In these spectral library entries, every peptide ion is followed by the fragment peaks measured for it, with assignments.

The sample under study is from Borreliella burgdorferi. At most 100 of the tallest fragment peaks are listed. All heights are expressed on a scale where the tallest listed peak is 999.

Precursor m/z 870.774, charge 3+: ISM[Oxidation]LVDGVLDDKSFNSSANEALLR
110.071|105
120.048|50
120.081|74 [immonium F]
129.102|352 [int. GV-CO]
136.076|63
147.113|76
154.050|103
157.098|54 [int. GV]
173.128|86 [a2]
175.119|203 [y1]
185.165|75 [int. LV-CO]
201.123|77 [b2]
213.160|42 [int. LV]
221.129|168
226.119|73
229.119|42 [int. LD]
233.132|163 [int. M[Oxidation]L-CO]
235.075|290 [int. SM[Oxidation]]
239.114|49
244.130|175 [int. DK]
249.124|139
261.127|162 [int. M[Oxidation]L]
266.150|71
272.124|308 [int. VDG]
288.203|79 [y2]
330.149|215 [b3-H2O]
338.183|188
341.147|48
343.199|69
344.146|67 [int. LDD]
348.159|591 [b3]
358.144|45
359.157|46 [int. DDK]
360.196|99 [int. M[Oxidation]LV]
362.208|43
371.193|46 [int. VDGV]
385.209|144 [int. LVDG]
401.289|69 [y3]
402.207|50
419.233|61
421.221|63
432.248|94
439.230|156
447.228|131 [int. SM[Oxidation]LV]
456.284|51
457.212|46
461.244|147 [b4]
472.242|68 [y9-NH3++]
472.325|215 [y4]
478.302|54
484.276|60
534.305|165
552.315|83
560.313|43 [b5]
601.369|76 [y5]
653.310|56
671.318|121
699.383|50
715.412|130 [y6]
718.882|141 [y13++]
776.395|109 [y14++]
786.447|197 [y7]
830.396|60
833.907|110 [y15++]
853.421|120
872.498|55
873.480|357 [y8]
882.436|59
890.452|110 [y16++]
890.953|165 [y16++ M+1]
931.463|49 [y17-NH3++]
940.486|72
952.498|135
959.989|50 [y18-NH3++]
960.512|464 [y9]
968.495|242 [y18++]
1017.002|70 [y19-H2O++]
1017.503|105 [y19-NH3++]
1022.488|53
1026.008|277 [y19++]
1026.510|442 [y19++ M+1]
1056.551|54 [y10-H2O]
1057.533|67 [y10-NH3]
1066.540|149 [y20-H2O++]
1074.556|627 [y10]
1132.087|100 [y21++]
1221.624|535 [y11]
1252.645|170
1290.640|136 [y12-H2O]
1299.649|46
1308.656|999 [y12]
1381.685|122
1436.752|263 [y13]
1494.774|62
1551.778|220 [y14]
1649.787|59 [y15-NH3]
1650.768|48 [y15-NH3 M+1]
1666.802|247 [y15]
1779.885|120 [y16]
1780.895|195 [y16 M+1]
Confidence: very strong, 99%